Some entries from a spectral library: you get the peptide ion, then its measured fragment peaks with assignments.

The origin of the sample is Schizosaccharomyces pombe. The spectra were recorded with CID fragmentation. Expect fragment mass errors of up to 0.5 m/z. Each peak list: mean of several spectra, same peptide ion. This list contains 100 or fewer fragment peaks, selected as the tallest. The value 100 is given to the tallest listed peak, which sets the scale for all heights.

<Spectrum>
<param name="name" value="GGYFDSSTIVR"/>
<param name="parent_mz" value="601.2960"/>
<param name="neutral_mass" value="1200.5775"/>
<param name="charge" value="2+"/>
<masses>175.20 233.10 274.20 278.10 283.10 350.00 380.20 387.30 393.20 397.30 398.20 425.20 426.20 453.90 462.90 472.10 488.40 489.30 494.10 495.00 512.40 522.20 523.50 526.40 535.40 536.00 539.50 540.20 541.20 544.30 548.20 548.60 552.90 554.90 556.20 557.20 558.60 560.20 562.40 564.20 565.60 566.40 567.40 569.30 570.20 573.30 574.60 575.30 576.40 578.60 579.60 583.40 589.20 592.20 593.00 609.10 626.40 627.30 644.40 650.90 662.40 663.40 678.20 696.40 714.30 726.20 741.30 742.50 746.60 759.40 760.30 761.60 768.30 770.90 777.40 778.40 779.30 780.50 788.00 793.20 797.40 798.40 815.30 888.50 892.20 906.50 907.50 910.30 911.30 924.40 925.50 928.30 929.30 988.40 989.40 991.50 1009.40 1010.30 1027.40 1028.40</masses>
<heights>5 3 23 18 4 3 5 17 4 21 3 15 4 6 4 4 23 3 9 4 27 7 5 6 7 4 9 23 5 24 8 5 4 4 5 5 4 7 5 6 24 13 3 4 7 7 21 35 6 8 11 87 15 86 15 7 7 11 3 4 56 7 4 6 10 4 6 4 5 12 4 4 8 3 100 15 6 5 4 39 6 6 7 4 8 9 3 14 4 60 12 15 4 26 12 5 13 3 21 6</heights>
<label>"y1" "" "y2" "b3" "" "" "" "y3" "" "" "" "b4" "b4 M+1" "" "" "" "y4" "y4 M+1" "" "" "" "b5-H2O" "" "" "" "" "" "b5" "b5 M+1" "y9 2+" "" "" "" "" "" "" "" "" "" "" "" "" "" "" "" "" "" "y5" "y5 M+1" "" "" "" "" "parent-H2O 2+" "" "" "" "b6" "y6-H2O" "" "y6" "y6 M+1" "" "" "b7" "" "" "" "" "y7-H2O" "" "" "" "" "y7" "y7 M+1" "" "" "" "" "b8-H2O" "" "b8" "" "" "y8-H2O" "" "b9-H2O" "b9-H2O M+1" "y8" "y8 M+1" "b9" "b9 M+1" "" "" "" "b10-H2O" "b10-H2O M+1" "b10" "b10 M+1"</label>
</Spectrum>
Confidence: 99%

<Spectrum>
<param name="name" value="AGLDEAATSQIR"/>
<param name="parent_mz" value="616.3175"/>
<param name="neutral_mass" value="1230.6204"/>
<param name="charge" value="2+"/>
<masses>175.10 286.20 288.20 316.10 325.40 339.20 352.80 357.30 359.20 382.40 400.50 409.90 416.30 424.20 440.20 441.60 444.30 468.30 469.50 471.10 481.30 486.40 487.20 494.30 500.30 503.30 504.30 512.30 515.30 516.80 521.50 529.20 539.30 540.60 542.80 552.30 554.30 557.10 558.40 563.90 569.10 570.80 575.40 580.20 581.20 582.20 585.20 586.10 586.90 589.40 590.00 592.30 594.80 598.30 599.20 600.40 601.70 604.30 605.50 607.20 607.90 628.30 629.30 640.50 657.50 658.40 660.30 675.40 676.40 693.40 703.00 711.40 712.40 728.50 729.40 730.50 744.40 746.50 747.40 751.40 781.30 783.20 789.50 798.30 799.40 816.30 857.40 875.50 876.40 908.30 926.50 944.50 945.40 990.50 991.40 1022.60 1039.50 1040.60 1057.40 1058.40</masses>
<heights>3 4 15 3 3 4 2 8 2 3 4 4 16 4 5 4 4 8 4 3 2 8 7 3 3 47 6 4 5 4 3 3 9 3 5 5 4 14 5 4 5 5 4 4 11 3 6 9 7 9 7 6 6 38 13 5 6 50 10 100 40 6 3 4 7 4 5 57 15 4 3 16 5 7 13 3 3 40 8 3 4 3 4 6 4 6 5 18 7 3 7 11 5 13 5 3 7 3 17 6</heights>
<label>"y1" "" "y2" "" "" "b4-H2O" "" "b4" "" "" "" "" "y3" "" "" "" "" "b5-H2O" "" "" "" "b5 or y4-NH3" "" "" "" "y4" "y4 M+1" "" "" "" "" "" "b6-H2O" "" "" "" "" "" "" "" "" "" "" "" "" "" "" "" "" "" "" "" "" "" "" "" "" "y5" "" "parent-H2O 2+" "" "b7" "b7 M+1" "" "" "" "" "y6" "y6 M+1" "" "" "b8-H2O" "b8-H2O M+1" "y7-H2O" "b8" "b8 M+1" "" "y7" "y7 M+1" "" "" "" "" "b9-H2O" "b9-H2O M+1" "b9" "" "y8" "y8 M+1" "" "b10-H2O" "b10" "b10 M+1" "y9" "y9 M+1" "" "b11-H2O" "" "b11" "b11 M+1"</label>
</Spectrum>
Confidence: 99%

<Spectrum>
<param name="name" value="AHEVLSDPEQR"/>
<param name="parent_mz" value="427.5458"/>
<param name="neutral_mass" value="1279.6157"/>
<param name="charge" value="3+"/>
<masses>175.20 203.10 227.00 256.30 261.50 265.10 265.80 267.00 272.10 274.40 275.70 288.10 303.20 304.60 305.20 310.30 313.80 314.70 319.20 322.90 331.70 338.20 341.30 342.50 353.50 357.50 358.70 362.70 363.40 366.10 367.70 369.30 376.70 381.30 382.40 387.20 392.10 394.00 395.90 397.00 398.00 400.70 402.20 432.20 437.20 438.30 489.90 493.40 494.50 498.60 501.80 511.30 519.30 522.30 526.40 527.80 529.20 530.30 537.30 546.10 550.30 551.60 553.70 562.00 567.60 576.50 577.50 580.50 593.50 619.50 621.30 622.20 637.30 638.50 639.50 644.30 731.40 734.40 752.30 753.30</masses>
<heights>2 6 2 4 4 100 12 1 2 2 2 1 9 3 2 1 1 3 4 16 5 1 1 6 2 2 3 4 2 12 23 1 30 2 1 3 3 2 1 2 2 6 2 3 5 1 4 2 2 1 2 3 1 3 1 1 57 7 1 1 18 3 2 1 1 2 2 2 1 5 5 1 8 2 1 5 4 7 41 8</heights>
<label>"y1" "" "" "" "" "y4 2+" "" "" "" "" "b5 2+" "" "y2" "" "" "" "" "" "b6 2+" "y5 2+" "" "" "" "" "" "" "" "" "" "y6 2+" "b7-H2O 2+" "" "b7 2+" "" "" "" "" "" "" "" "" "" "" "y3" "b4" "b4 M+1" "b9 2+" "" "" "" "" "y4-H2O" "" "" "" "" "y4" "y4 M+1" "" "" "b5" "" "" "" "" "" "" "" "" "" "" "" "b6" "" "" "y5" "y6" "" "b7" "b7 M+1"</label>
</Spectrum>
Confidence: 99%

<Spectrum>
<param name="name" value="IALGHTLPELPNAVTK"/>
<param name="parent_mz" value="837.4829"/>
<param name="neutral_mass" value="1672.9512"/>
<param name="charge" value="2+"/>
<masses>347.20 379.40 382.40 462.20 464.30 492.20 504.30 522.30 523.30 549.50 551.30 565.40 575.30 576.40 593.30 594.40 607.80 617.40 622.40 629.30 630.50 635.20 651.40 652.10 655.20 660.60 661.50 662.50 664.50 670.50 671.50 678.40 679.90 680.50 688.40 689.50 699.50 705.10 706.50 707.40 714.60 721.50 724.40 727.70 736.60 742.50 743.60 745.60 747.10 748.70 755.20 755.90 765.10 772.10 774.70 779.70 781.00 783.10 792.40 793.80 803.00 804.70 806.20 807.30 811.00 815.70 816.60 819.30 820.40 821.90 826.00 828.60 871.60 914.60 915.70 932.60 933.30 950.30 951.60 968.50 969.60 1017.60 1027.60 1028.60 1045.60 1046.60 1081.60 1082.60 1164.70 1182.60 1183.70 1319.80 1327.70 1328.60 1376.80 1408.90 1409.90 1426.80 1427.80 1509.80</masses>
<heights>1 1 2 2 2 5 2 3 1 2 2 2 15 2 13 3 2 2 2 17 4 2 9 2 3 10 3 3 4 3 3 5 5 3 29 7 1 3 33 7 1 3 2 2 7 12 3 6 1 2 3 2 1 2 2 1 3 3 2 2 1 4 3 3 5 4 1 22 5 2 3 50 2 4 1 7 2 3 2 100 29 2 8 2 14 6 26 8 2 20 7 2 3 1 2 3 3 9 4 2</heights>
<label>"y3" "" "" "" "a5" "b5" "" "" "" "" "" "" "b6-H2O" "b6-H2O M+1" "b6" "b6 M+1" "" "" "" "y6" "" "" "y12-H2O 2+" "" "" "y12 2+" "" "" "" "" "" "a7" "" "" "b7-H2O" "b7-H2O M+1" "" "" "b7" "b7 M+1" "" "" "" "" "" "y7" "y7 M+1" "y14 2+" "" "" "" "" "" "" "" "" "y15 2+" "" "" "" "" "" "" "" "" "" "" "" "" "" "" "parent-H2O 2+" "" "b9-H2O" "b9-H2O M+1" "b9" "" "" "y9-NH3" "y9" "y9 M+1" "a10" "b10-H2O" "b10-H2O M+1" "b10" "b10 M+1" "y10" "y10 M+1" "" "y11" "y11 M+1" "y12" "b13" "b13 M+1" "" "b14-H2O" "" "b14" "b14 M+1" ""</label>
</Spectrum>
Confidence: 99%

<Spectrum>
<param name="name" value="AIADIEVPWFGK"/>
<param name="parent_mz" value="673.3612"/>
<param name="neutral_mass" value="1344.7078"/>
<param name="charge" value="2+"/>
<masses>204.20 256.30 300.00 351.30 353.20 371.20 413.30 429.30 438.20 439.20 456.30 466.20 470.30 482.20 484.30 485.30 488.50 500.30 526.30 528.30 530.40 537.30 542.30 559.40 563.40 566.40 581.20 582.40 585.30 590.80 595.30 596.60 597.20 599.30 600.50 605.40 608.20 613.30 614.30 615.20 616.40 617.60 621.30 622.60 626.40 629.60 631.60 634.30 635.30 636.50 637.60 638.30 639.70 641.00 642.10 642.90 644.40 646.70 648.30 654.50 655.40 656.40 658.30 660.80 663.20 664.30 684.50 694.40 698.30 709.30 712.30 713.40 715.50 717.20 733.40 734.50 783.10 784.10 804.70 809.10 844.60 857.50 859.30 862.40 863.50 864.40 882.60 896.60 975.50 976.50 977.70 995.40 996.60 1090.40 1091.60 1142.40 1143.60 1161.60 1162.50 1199.60</masses>
<heights>3 2 3 5 2 11 2 2 2 3 6 4 2 3 16 2 2 3 2 4 1 3 2 3 1 3 9 2 4 4 3 2 2 10 3 3 2 20 4 3 4 2 2 2 3 2 3 100 21 3 5 5 2 4 2 3 3 5 14 6 10 4 4 6 11 10 3 6 11 2 50 9 2 4 36 9 2 7 2 2 3 2 2 67 18 3 2 3 13 4 2 6 2 12 4 24 9 23 8 2</heights>
<label>"y2" "" "" "y3" "b4-H2O" "b4" "" "" "" "" "a5" "b5-H2O" "" "" "b5" "b5 M+1" "" "" "" "" "" "y4" "" "" "" "" "y10 2+" "" "a6" "" "b6-H2O" "" "" "" "" "" "" "b6" "b6 M+1" "" "" "" "" "" "" "" "" "y5" "y5 M+1" "" "" "" "" "" "" "" "" "" "" "" "" "" "" "" "" "" "" "b7-H2O" "" "" "b7" "b7 M+1" "" "" "y6" "y6 M+1" "" "" "" "" "" "" "" "y7" "y7 M+1" "" "" "" "y8" "y8 M+1" "" "b9" "b9 M+1" "y9" "y9 M+1" "" "" "y10" "y10 M+1" "b11"</label>
</Spectrum>
Confidence: 99%

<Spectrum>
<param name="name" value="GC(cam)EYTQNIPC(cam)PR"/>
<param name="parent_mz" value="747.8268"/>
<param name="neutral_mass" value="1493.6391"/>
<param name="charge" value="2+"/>
<masses>272.20 432.30 510.20 529.30 530.30 593.20 611.20 642.40 643.40 666.40 686.40 695.00 702.70 703.40 704.30 711.30 712.30 715.40 720.40 721.10 722.30 725.10 729.40 730.40 731.50 735.80 738.70 818.40 835.20 836.30 853.30 884.50 914.30 931.30 932.30 948.50 949.30 950.40 966.30 967.40 985.50 986.50 1063.40 1148.50 1206.40 1223.40 1224.40 1277.60</masses>
<heights>3 2 1 100 9 1 1 8 1 2 1 2 1 1 1 1 2 1 1 3 1 1 5 5 1 2 6 1 2 4 2 4 2 9 5 11 35 6 29 6 6 1 1 3 1 4 1 1</heights>
<label>"y2" "y3" "" "y4" "y4 M+1" "" "" "y5" "y5 M+1" "" "" "" "" "" "" "" "" "" "" "" "" "" "" "" "" "" "" "" "" "b7-NH3" "b7" "y7" "" "" "" "b8-H2O" "b8-NH3" "b8-NH3 M+1" "b8" "" "y8" "y8 M+1" "" "y9" "" "b10" "b10 M+1" ""</label>
</Spectrum>
Confidence: 99%